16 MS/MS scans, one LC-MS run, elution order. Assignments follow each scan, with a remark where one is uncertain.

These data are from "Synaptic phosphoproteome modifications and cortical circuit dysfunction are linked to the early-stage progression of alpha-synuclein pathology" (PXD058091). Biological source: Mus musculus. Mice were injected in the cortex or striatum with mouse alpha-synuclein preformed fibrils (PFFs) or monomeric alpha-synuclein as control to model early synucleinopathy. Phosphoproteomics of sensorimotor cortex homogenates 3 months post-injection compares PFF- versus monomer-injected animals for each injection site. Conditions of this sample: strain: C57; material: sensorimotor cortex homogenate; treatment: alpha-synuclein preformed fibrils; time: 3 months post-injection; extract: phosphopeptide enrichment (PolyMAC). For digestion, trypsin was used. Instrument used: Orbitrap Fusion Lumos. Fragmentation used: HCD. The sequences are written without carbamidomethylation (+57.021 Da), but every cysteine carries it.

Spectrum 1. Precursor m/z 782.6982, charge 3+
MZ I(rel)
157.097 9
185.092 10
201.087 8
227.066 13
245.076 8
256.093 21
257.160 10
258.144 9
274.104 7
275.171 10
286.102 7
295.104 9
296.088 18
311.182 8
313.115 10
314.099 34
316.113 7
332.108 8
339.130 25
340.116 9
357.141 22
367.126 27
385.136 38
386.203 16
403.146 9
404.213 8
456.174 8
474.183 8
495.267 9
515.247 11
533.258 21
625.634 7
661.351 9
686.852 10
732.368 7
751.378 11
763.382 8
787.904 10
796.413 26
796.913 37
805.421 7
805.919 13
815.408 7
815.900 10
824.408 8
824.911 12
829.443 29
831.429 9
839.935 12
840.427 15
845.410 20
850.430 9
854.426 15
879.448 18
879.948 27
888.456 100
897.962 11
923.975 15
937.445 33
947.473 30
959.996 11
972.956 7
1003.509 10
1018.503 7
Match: ENSAAPSPGRPQSAS[Phospho]PAKEEQK 0.70; or ENSAAPSPGRPQS[Phospho]ASPAKEEQK 0.15
The peaks do not settle the modification site.
Taxon: Mus musculus
Measured neutral mass: 2345.073 Da
Peak identities, taking the likeliest candidate:
int. PS-CO: 157.097
int. PS: 185.092
b2-NH3: 227.066
y2-H2O: 257.160
y2-NH3: 258.144
y2: 275.171
int. PGR: 311.182
b3-H2O: 313.115
b3-NH3: 314.099
b4-NH3: 385.136
y3-H2O: 386.203
y3: 404.213
b5-NH3: 456.174
int. PSPGR: 495.267
y4-H2O: 515.247
y4: 533.258
y5: 661.351
y15-H3PO4²⁺: 796.413
y15-H3PO4²⁺ iso1: 796.913
y7: 829.443
y16-H3PO4²⁺: 839.935
y15²⁺: 845.410
y17-H3PO4²⁺: 888.456
y18-H3PO4²⁺: 923.975
y17²⁺: 937.445
y18²⁺: 972.956

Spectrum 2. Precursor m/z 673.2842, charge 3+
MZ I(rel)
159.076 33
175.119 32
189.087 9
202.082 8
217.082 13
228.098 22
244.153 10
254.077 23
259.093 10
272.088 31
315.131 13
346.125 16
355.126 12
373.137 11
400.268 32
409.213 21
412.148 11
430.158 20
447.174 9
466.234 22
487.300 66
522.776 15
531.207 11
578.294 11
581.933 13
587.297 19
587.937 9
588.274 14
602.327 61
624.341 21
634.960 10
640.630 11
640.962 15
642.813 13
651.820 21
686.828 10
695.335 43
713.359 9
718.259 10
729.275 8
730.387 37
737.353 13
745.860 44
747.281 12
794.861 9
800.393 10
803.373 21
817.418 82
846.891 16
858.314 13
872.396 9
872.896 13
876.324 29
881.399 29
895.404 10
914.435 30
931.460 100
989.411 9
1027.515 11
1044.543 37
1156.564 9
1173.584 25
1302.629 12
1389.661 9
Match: SAS[Phospho]SDTSEELNSQDSPKR 0.95
Calculated monoisotopic mass: 2016.8273 Da
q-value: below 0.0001
Taxon: Mus musculus
Measured neutral mass: 2016.831 Da
Peak identities:
b2: 159.076
y1: 175.119
int. TS: 189.087
int. NS: 202.082
int. DT: 217.082
b3-H3PO4: 228.098
y4²⁺: 244.153
int. EE: 259.093
b4-H3PO4: 315.131
int. SEE: 346.125
y3: 400.268
y7²⁺: 409.213
b5-H3PO4: 430.158
int. TSEE: 447.174
y8²⁺: 466.234
y4: 487.300
y9²⁺: 522.776
b6-H3PO4: 531.207
y10-H2O²⁺: 578.294
y10²⁺: 587.297
y5: 602.327
parent-H3PO4³⁺: 640.630
parent-H3PO4³⁺ iso1: 640.962
y11-H2O²⁺: 642.813
y11²⁺: 651.820
y12-NH3²⁺: 686.828
y12²⁺: 695.335
y6-NH3: 713.359
y6: 730.387
y13-NH3²⁺: 737.353
y13²⁺: 745.860
b8-H3PO4: 747.281
y14-NH3²⁺: 794.861
y7-NH3: 800.393
y14²⁺: 803.373
y7: 817.418
y15²⁺: 846.891
b9-H3PO4: 876.324
y16-H3PO4²⁺: 881.399
y8-NH3: 914.435
y8: 931.460
b10-H3PO4: 989.411
y9-NH3: 1027.515
y9: 1044.543
y10-NH3: 1156.564
y10: 1173.584
y11: 1302.629
y12: 1389.661

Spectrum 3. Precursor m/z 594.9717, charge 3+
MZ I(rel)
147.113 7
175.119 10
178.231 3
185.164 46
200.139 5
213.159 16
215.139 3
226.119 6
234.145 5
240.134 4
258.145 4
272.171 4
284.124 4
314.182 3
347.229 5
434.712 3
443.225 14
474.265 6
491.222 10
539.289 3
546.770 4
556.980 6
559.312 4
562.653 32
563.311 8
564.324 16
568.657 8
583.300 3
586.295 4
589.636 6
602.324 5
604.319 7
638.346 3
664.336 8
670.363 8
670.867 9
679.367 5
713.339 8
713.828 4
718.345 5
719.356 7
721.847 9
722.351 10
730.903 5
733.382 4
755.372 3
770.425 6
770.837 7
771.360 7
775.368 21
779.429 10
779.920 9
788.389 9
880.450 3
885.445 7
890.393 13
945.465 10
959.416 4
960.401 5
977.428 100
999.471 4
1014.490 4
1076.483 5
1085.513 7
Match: QGKLEVEGGPGEQAQQK 0.90
Calculated monoisotopic mass: 1781.8908 Da
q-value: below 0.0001
Taxon: Mus musculus
Measured neutral mass: 1781.893 Da
Peak identities:
y1: 147.113
y2-NH3: 258.145
b3: 314.182
y8-NH3²⁺: 434.712
y8²⁺: 443.225
y4: 474.265
y5: 602.324
b6-NH3: 638.346
y7-NH3: 771.360
y7: 788.389
b9-H2O: 880.450
y8: 885.445

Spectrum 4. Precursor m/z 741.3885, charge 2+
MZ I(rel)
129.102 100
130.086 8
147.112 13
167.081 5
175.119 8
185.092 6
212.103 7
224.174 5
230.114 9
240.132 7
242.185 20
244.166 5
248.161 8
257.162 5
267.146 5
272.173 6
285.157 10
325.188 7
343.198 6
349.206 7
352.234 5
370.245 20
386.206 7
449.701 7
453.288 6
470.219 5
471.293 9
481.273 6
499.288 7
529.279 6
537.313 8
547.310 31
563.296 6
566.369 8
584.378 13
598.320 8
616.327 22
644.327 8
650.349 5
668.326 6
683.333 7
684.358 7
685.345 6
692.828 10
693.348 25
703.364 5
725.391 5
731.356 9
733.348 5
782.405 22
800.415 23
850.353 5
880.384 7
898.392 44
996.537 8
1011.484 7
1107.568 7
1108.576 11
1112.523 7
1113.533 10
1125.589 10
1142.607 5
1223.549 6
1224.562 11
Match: IKQTLPSS[Phospho]PTTTK 0.95
Calculated monoisotopic mass: 1480.7538 Da
Taxon: Mus musculus
Measured neutral mass: 1480.762 Da
Peak identities:
y1-H2O: 129.102
y1-NH3: 130.086
y1: 147.112
int. PS-H2O: 167.081
int. PS: 185.092
int. QT-H2O: 212.103
b2-H2O: 224.174
int. QT: 230.114
b2: 242.185
y2: 248.161
int. KQ: 257.162
int. QTL-H2O: 325.188
int. QTL: 343.198
y3: 349.206
b3-H2O: 352.234
b3: 370.245
y8²⁺: 449.701
b4-H2O: 453.288
b4: 471.293
y5: 547.310
b5-H2O: 566.369
b5: 584.378
y6-H3PO4: 616.327
b12²⁺: 668.326
y7-H3PO4: 703.364
y8-H3PO4: 800.415
y8-H2O: 880.384
y8: 898.392
y9: 1011.484
y10: 1112.523
y11-H3PO4: 1142.607
y11-NH3: 1223.549

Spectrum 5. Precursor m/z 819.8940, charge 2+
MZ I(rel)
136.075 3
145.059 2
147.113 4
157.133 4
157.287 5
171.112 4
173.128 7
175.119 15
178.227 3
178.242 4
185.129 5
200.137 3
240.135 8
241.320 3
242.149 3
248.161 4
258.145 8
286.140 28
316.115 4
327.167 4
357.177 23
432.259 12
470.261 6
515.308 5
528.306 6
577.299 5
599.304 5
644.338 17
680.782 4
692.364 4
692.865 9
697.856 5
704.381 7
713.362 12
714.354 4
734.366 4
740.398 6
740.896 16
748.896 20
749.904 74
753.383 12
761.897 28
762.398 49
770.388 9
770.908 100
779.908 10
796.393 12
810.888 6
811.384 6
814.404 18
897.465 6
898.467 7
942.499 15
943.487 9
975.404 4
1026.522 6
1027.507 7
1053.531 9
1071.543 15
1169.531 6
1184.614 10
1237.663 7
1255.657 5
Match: DGLALEKTS[Phospho]PDREK 0.95
Calculated monoisotopic mass: 1637.7662 Da
Taxon: Mus musculus
Measured neutral mass: 1637.773 Da
Peak identities:
a2: 145.059
y1: 147.113
int. LA-CO: 157.133
int. GL: 171.112
int. LA: 185.129
int. GLA: 242.149
a3: 258.145
b3: 286.140
b4: 357.177
y3: 432.259
b5: 470.261
b6: 599.304
y5: 644.338
b13-H3PO4²⁺: 697.856
y6-H3PO4: 713.362
parent-H3PO4²⁺: 770.908
parent-H2O²⁺: 810.888
parent-NH3²⁺: 811.384
y7-H3PO4: 814.404
b9-H3PO4: 897.465
y8-H3PO4: 942.499
y9-H3PO4: 1071.543
y9: 1169.531
y11-H3PO4: 1255.657

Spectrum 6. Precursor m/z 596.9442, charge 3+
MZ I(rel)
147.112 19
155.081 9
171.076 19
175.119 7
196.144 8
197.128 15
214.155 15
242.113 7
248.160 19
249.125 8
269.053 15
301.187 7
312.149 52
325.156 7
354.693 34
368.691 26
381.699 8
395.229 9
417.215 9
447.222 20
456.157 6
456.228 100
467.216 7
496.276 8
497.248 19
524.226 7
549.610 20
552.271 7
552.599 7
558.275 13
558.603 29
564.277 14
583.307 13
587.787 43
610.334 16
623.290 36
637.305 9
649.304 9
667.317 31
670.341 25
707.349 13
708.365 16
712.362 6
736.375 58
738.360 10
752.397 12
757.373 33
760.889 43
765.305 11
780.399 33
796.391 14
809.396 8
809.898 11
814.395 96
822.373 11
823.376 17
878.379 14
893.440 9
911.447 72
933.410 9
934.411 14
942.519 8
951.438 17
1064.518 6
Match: TS[Phospho]PGRADLPGSSSTFTK 0.85; or T[Phospho]SPGRADLPGSSSTFTK 0.10
The peaks do not settle the modification site.
Calculated monoisotopic mass: 1787.8091 Da
Taxon: Mus musculus
Measured neutral mass: 1787.811 Da
Peak identities, taking the likeliest candidate:
y1: 147.112
int. PG: 155.081
b2-H3PO4: 171.076
int. PGS: 242.113
y2: 248.160
int. TF: 249.125
b2: 269.053
y3: 395.229
y9-H2O²⁺: 447.222
y9²⁺: 456.228
y4: 496.276
int. PGRAD: 497.248
y5: 583.307
int. PGRADL: 610.334
b7-H3PO4: 667.317
y6: 670.341
y14²⁺: 712.362
y7: 757.373
y15²⁺: 760.889
b8-H3PO4: 780.399
y8-H2O: 796.391
y8: 814.395
b8: 878.379
y9-H2O: 893.440
y9: 911.447

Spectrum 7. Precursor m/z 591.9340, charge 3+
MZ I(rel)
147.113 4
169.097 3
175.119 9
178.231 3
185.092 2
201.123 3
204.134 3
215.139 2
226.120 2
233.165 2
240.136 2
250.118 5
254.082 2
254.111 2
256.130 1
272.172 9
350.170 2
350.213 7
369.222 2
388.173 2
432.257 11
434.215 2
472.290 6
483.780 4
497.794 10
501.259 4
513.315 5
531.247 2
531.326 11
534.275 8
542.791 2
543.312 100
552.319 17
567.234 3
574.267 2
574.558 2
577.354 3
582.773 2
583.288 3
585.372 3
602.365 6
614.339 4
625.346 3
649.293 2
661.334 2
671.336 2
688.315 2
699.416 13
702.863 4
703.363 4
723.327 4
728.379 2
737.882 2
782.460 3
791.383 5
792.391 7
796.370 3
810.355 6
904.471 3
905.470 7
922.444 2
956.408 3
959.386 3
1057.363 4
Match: DSS[Phospho]PSRDYSPAVSGLR 0.70; or DS[Phospho]SPSRDYSPAVSGLR 0.20
The peaks do not settle the modification site.
Taxon: Mus musculus
Measured neutral mass: 1772.780 Da
Peak identities, taking the likeliest candidate:
y1: 175.119
y7²⁺: 350.213
y4: 432.257
y5-H2O: 513.315
y5: 531.326
y6: 602.365
y7: 699.416
y13²⁺: 702.863
y13²⁺ iso1: 703.363
b9-H2O: 1057.363

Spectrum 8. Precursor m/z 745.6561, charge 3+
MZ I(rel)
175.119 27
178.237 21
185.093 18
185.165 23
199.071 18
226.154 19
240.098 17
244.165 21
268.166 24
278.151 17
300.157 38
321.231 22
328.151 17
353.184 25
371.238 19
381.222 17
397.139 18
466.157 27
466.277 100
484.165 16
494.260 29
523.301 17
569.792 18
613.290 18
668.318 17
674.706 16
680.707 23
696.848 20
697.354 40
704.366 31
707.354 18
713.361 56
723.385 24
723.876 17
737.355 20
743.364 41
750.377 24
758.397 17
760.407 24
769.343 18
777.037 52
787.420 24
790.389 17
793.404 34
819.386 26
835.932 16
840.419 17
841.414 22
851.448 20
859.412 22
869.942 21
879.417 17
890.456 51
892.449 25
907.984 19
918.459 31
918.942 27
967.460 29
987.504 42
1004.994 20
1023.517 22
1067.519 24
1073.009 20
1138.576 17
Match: [Acetyl]-SSDTS[Phospho]PAVVTT[Phospho]PPPPSMPHK 0.25; or [Acetyl]-SSDTS[Phospho]PAVVT[Phospho]TPPPPSMPHK 0.20; or [Acetyl]-S[Phospho]SDTSPAVVTT[Phospho]PPPPSMPHK 0.10; or [Acetyl]-S[Phospho]SDTSPAVVT[Phospho]TPPPPSMPHK 0.05
The peaks do not settle the modification site.
Measured neutral mass: 2233.946 Da
Peak identities, taking the likeliest candidate:
b2-H2O: 199.071
y5²⁺: 300.157
y3: 381.222
y9²⁺: 494.260
b8-H3PO4: 769.343
y7: 793.404
y8: 890.456
y9: 987.504

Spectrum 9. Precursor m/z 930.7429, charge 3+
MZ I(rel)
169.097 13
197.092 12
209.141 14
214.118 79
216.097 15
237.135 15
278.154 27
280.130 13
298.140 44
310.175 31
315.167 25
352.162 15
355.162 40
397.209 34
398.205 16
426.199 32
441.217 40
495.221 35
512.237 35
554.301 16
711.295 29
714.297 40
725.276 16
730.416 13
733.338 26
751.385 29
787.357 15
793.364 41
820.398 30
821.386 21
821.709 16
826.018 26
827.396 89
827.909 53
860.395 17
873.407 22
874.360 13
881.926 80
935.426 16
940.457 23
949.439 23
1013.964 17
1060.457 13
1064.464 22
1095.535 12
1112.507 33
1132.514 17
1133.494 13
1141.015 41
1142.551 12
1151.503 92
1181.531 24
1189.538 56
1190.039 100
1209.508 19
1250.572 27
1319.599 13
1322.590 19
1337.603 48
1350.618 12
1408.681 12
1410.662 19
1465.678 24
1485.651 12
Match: VNTPGS[Phospho]QEEDSRPSSAQLLSDDSYK 0.99
Calculated monoisotopic mass: 2789.2029 Da
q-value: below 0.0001
Taxon: Mus musculus
Measured neutral mass: 2789.207 Da
Peak identities:
b2-NH3: 197.092
b2: 214.118
b3-NH3: 298.140
y2: 310.175
b3: 315.167
y3: 397.209
y4: 512.237
y6: 714.297
y22³⁺: 826.018
y15²⁺: 827.396
y8: 940.457
y17²⁺: 949.439
y18²⁺: 1013.964
y20-H3PO4²⁺: 1112.507
y21-H3PO4²⁺: 1141.015
y22-H3PO4²⁺: 1189.538
y22-H3PO4²⁺ iso1: 1190.039
y13: 1410.662

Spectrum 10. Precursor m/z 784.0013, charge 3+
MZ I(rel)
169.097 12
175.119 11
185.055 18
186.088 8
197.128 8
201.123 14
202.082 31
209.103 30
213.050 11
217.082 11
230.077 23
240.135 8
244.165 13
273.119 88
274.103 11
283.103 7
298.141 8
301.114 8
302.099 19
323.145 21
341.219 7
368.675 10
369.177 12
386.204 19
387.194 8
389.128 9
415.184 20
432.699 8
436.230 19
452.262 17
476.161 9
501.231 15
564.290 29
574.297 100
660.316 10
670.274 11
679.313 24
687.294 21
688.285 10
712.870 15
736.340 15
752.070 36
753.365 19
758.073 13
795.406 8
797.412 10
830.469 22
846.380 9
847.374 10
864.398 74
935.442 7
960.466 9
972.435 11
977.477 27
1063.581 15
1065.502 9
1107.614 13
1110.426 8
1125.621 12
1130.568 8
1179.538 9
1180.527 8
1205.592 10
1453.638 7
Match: AHNLQDGQLSDTGDLGEDIAS[Phospho]N 0.95
Calculated monoisotopic mass: 2348.9758 Da
Taxon: Mus musculus
Measured neutral mass: 2348.982 Da
Peak identities:
int. GQ: 186.088
int. LS: 201.123
y2-H3PO4: 202.082
b2: 209.103
int. DT: 217.082
y3-H3PO4: 273.119
int. DTG: 274.103
int. QDG: 301.114
int. GED: 302.099
b3: 323.145
b7²⁺: 368.675
y4-H3PO4: 386.204
int. DTGD: 389.128
int. DLGE: 415.184
b8²⁺: 432.699
b4: 436.230
y5-H3PO4: 501.231
b5: 564.290
b6: 679.313
y7-H3PO4: 687.294
b7: 736.340
b8-H2O: 846.380
b8-NH3: 847.374
b8: 864.398
b9-NH3: 960.466
y10-H3PO4: 972.435
b9: 977.477
b11: 1179.538

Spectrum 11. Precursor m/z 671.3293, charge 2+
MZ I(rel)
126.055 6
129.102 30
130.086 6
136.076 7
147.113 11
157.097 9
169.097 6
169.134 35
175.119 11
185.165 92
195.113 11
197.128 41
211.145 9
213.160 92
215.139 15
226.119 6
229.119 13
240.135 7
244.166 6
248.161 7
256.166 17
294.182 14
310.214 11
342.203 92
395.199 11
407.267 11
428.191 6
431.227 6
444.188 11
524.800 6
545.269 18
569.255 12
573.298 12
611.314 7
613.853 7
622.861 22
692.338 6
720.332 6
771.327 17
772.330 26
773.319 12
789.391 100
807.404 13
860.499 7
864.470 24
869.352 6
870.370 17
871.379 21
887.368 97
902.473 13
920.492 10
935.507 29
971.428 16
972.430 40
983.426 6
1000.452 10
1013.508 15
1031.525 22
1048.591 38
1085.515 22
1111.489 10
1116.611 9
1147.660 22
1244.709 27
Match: IVEIPFNS[Phospho]TNK 0.65; or IVEIPFNST[Phospho]NK 0.35
The peaks do not settle the modification site.
Taxon: Mus musculus
Measured neutral mass: 1340.644 Da
Peak identities, taking the likeliest candidate:
y1-H2O: 129.102
y1-NH3: 130.086
y1: 147.113
a2: 185.165
int. IP: 211.145
b2: 213.160
int. VE: 229.119
b3: 342.203
y7-H3PO4²⁺: 395.199
y4-H3PO4: 431.227
y7²⁺: 444.188
y5-H3PO4: 545.269
y6-H3PO4: 692.338
y7-H3PO4: 789.391
y7-H2O: 869.352
y7: 887.368
y8-H3PO4: 902.473
y8-NH3: 983.426
y8: 1000.452
y9-H3PO4: 1031.525
y9-H2O: 1111.489

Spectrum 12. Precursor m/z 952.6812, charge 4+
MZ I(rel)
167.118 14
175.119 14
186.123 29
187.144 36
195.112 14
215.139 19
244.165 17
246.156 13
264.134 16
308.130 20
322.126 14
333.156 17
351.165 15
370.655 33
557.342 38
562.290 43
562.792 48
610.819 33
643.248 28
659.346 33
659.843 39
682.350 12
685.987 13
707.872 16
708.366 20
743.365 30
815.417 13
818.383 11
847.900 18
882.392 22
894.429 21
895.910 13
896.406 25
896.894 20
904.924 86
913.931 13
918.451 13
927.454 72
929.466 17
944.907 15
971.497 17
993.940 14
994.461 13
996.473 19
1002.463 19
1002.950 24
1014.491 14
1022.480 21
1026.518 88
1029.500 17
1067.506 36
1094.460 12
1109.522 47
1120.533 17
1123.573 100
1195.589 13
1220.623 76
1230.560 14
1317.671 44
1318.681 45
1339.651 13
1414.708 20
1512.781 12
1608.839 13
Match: TLGSQS[Phospho]FNTSDSTMLTPPSS[Phospho]PPPPPPPNEEPATLR 0.10; or TLGS[Phospho]QSFNTSDSTMLTPPSS[Phospho]PPPPPPPNEEPATLR 0.05; or TLGSQSFNTSDSTMLT[Phospho]PPSS[Phospho]PPPPPPPNEEPATLR 0.05; or TLGSQS[Phospho]FNTSDSTMLT[Phospho]PPSSPPPPPPPNEEPATLR 0.05
The peaks do not settle the modification site.
Measured neutral mass: 3806.696 Da
Peak identities, taking the likeliest candidate:
y1: 175.119
y3-H2O²⁺: 186.123
a2: 187.144
b2: 215.139
a3: 244.165
y5: 557.342
y10²⁺: 562.290
y10²⁺ iso1: 562.792
y11²⁺: 610.819
int. PPSS[Phospho]PP: 643.248
y12²⁺: 659.346
y12²⁺ iso1: 659.843
y13²⁺: 707.872
y7: 815.417
y8: 929.466
y9: 1026.518
y10: 1123.573
y11: 1220.623
y12: 1317.671
y12 iso1: 1318.681
y15: 1608.839

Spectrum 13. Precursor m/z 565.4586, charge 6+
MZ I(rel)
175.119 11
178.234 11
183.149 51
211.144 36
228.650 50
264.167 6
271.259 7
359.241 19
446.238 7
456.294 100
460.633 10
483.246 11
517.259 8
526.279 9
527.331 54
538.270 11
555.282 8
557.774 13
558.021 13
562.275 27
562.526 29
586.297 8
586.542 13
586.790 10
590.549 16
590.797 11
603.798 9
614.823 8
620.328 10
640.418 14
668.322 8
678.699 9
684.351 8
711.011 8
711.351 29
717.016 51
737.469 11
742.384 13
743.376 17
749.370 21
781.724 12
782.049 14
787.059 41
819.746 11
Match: LPPGKPGVGDVSRPFS[Phospho]PPIHSSS[Phospho]PPPIAPLAR 0.25; or LPPGKPGVGDVSRPFS[Phospho]PPIHSS[Phospho]SPPPIAPLAR 0.05; or LPPGKPGVGDVSRPFS[Phospho]PPIHS[Phospho]SSPPPIAPLAR 0.05; or LPPGKPGVGDVS[Phospho]RPFSPPIHSSS[Phospho]PPPIAPLAR 0.05
The peaks do not settle the modification site.
Measured neutral mass: 3386.708 Da
Peak identities, taking the likeliest candidate:
y1: 175.119
a2: 183.149
b2: 211.144
y4²⁺: 228.650
y5²⁺: 264.167
y3: 359.241
y4: 456.294
y5: 527.331
y6: 640.418
y7: 737.469

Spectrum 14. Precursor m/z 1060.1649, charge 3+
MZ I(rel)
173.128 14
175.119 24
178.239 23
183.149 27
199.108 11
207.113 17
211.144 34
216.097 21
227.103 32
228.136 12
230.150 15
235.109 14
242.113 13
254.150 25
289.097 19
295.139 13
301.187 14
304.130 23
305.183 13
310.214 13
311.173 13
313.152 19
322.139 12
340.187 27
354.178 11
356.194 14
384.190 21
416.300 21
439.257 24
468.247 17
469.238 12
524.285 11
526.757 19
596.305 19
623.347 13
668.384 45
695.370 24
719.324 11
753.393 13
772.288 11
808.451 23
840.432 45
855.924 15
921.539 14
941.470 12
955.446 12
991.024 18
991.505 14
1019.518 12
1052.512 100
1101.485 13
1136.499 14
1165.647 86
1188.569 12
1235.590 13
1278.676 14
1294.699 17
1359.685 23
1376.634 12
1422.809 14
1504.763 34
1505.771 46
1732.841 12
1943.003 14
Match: IS[Phospho]QSEDEESIVGDGETKEPFLLVQYSAK 0.35; or ISQSEDEES[Phospho]IVGDGETKEPFLLVQYSAK 0.30; or ISQS[Phospho]EDEESIVGDGETKEPFLLVQYSAK 0.25
The peaks do not settle the modification site.
Taxon: Mus musculus
Measured neutral mass: 3177.473 Da
Peak identities, taking the likeliest candidate:
int. YSA-H2O: 304.130
y3: 305.183
b3-H3PO4: 311.173
int. YSA: 322.139
y4: 468.247
y5: 596.305
y6: 695.370
y7: 808.451
y8: 921.539
y17²⁺: 941.470
y18²⁺: 991.024
y10: 1165.647
y11: 1294.699
y12: 1422.809

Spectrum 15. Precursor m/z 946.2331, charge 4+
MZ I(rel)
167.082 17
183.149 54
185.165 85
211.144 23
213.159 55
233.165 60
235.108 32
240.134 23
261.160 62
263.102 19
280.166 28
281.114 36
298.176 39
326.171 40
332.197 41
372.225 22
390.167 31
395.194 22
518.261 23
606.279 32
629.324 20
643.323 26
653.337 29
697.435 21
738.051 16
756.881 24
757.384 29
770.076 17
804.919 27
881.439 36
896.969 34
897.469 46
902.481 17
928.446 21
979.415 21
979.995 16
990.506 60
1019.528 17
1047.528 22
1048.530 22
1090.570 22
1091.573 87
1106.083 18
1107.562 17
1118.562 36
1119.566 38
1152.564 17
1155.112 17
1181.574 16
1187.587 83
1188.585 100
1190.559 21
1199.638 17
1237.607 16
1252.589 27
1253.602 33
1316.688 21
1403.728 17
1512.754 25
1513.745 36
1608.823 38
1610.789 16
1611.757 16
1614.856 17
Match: VLYSPISPLSPGHALEPAFVPYEKPLPDDIS[Phospho]PQK 0.60
Measured neutral mass: 3780.903 Da
Peak identities:
a2: 185.165
b2: 213.159
int. SPI-H2O: 280.166
int. SPI: 298.176
int. LPD: 326.171
y3: 372.225
int. PYE: 390.167
int. PYEK: 518.261
y14-H3PO4²⁺: 804.919
y8-H3PO4: 881.439
b25³⁺: 897.469
y8: 979.415
y10-H3PO4: 1091.573
y14-H3PO4: 1608.823

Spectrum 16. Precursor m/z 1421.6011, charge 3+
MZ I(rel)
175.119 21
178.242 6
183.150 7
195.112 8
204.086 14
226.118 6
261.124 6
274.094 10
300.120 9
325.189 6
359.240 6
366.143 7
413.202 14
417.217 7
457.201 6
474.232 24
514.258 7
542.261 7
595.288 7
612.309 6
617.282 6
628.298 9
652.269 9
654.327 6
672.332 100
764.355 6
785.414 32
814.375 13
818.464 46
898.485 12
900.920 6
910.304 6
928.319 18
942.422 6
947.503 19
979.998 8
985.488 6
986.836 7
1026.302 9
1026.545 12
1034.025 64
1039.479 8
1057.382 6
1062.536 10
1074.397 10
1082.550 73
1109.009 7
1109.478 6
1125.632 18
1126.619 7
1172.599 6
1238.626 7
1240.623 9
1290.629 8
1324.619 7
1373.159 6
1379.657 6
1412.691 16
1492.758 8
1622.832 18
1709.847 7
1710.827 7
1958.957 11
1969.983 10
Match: DCFPYNNYPDS[Phospho]DDDTEAPPPYSPIGDDVQLLPTPSDR 0.70; or DCFPYNNYPDSDDDT[Phospho]EAPPPYSPIGDDVQLLPTPSDR 0.20
The peaks do not settle the modification site.
Taxon: Mus musculus
Measured neutral mass: 4261.781 Da
Peak identities, taking the likeliest candidate:
y1: 175.119
int. PP: 195.112
int. PY: 261.124
int. PSD: 300.120
y4-NH3: 457.201
y4: 474.232
int. PPPYS: 542.261
y11-NH3²⁺: 612.309
int. PYNNY: 652.269
y6-H2O: 654.327
y6: 672.332
y7: 785.414
y8: 898.485
y18²⁺: 985.488
y9: 1026.545
y19²⁺: 1034.025
b8-NH3: 1057.382
b8: 1074.397
y20²⁺: 1082.550
y10: 1125.632
y24²⁺: 1290.629
y13: 1412.691
y15: 1622.832
y16: 1709.847
y18: 1969.983